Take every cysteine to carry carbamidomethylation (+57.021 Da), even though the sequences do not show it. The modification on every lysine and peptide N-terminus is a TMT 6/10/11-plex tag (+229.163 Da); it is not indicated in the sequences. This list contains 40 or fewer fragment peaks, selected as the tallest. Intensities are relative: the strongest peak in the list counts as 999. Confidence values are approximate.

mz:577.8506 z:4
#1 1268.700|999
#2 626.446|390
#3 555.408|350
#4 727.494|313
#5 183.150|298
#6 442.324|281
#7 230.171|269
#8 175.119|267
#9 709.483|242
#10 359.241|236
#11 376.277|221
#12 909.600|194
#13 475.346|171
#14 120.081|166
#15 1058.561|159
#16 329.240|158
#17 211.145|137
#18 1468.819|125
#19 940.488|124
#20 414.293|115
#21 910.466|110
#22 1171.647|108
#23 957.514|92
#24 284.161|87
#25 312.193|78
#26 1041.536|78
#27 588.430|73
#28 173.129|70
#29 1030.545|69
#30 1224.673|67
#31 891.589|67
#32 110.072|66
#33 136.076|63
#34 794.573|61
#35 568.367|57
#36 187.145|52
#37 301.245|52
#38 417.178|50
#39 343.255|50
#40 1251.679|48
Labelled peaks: 175.119 y1, 183.150 internal IP-CO, 211.145 internal IP, 230.171 intact tag, 301.245 a1, 312.193 internal PIT, 329.240 b1, 359.241 y3, 442.324 b2, 555.408 b3, 626.446 b4, 709.483 b5-H2O, 727.494 b5, 909.600 b7-H2O, 940.488 y8-NH3, 957.514 y8, 1041.536 y9-NH3, 1058.561 y9, 1171.647 y10, 1251.679 y11-NH3, 1268.700 y11, 1468.819 y13
Top hit: VLLATLSIPITPERTDIAR (confidence 99%)
Precursor mass error: +0.2 ppm
Explained intensity: 76%
Backbone bonds with an ion: 12 of 18
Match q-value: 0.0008
Protein: Eukaryotic translation initiation factor 3 subunit A (EIF3A, Q14152)
Protein's organism: Homo sapiens
Residues the ladder does not order: S7-I8, P12-D16, I17-A18

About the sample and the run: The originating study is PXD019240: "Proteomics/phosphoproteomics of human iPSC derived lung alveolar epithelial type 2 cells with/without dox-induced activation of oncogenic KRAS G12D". Organism(s): Homo sapiens. Conditions of this sample: strain: iPSC line with NKX2-1 GFP and SFTPC tdTomato reporters; material: iPSC-derived alveolar epithelial type 2 cells; genotype: doxycycline-inducible KRAS G12D in AAVS1; extract: whole proteome; tmt mix: doxycycline vs vehicle. Digestion enzyme: trypsin. The instrument used was Q Exactive HF-X. Charge deconvolution was applied to those fragments whose charge was readable.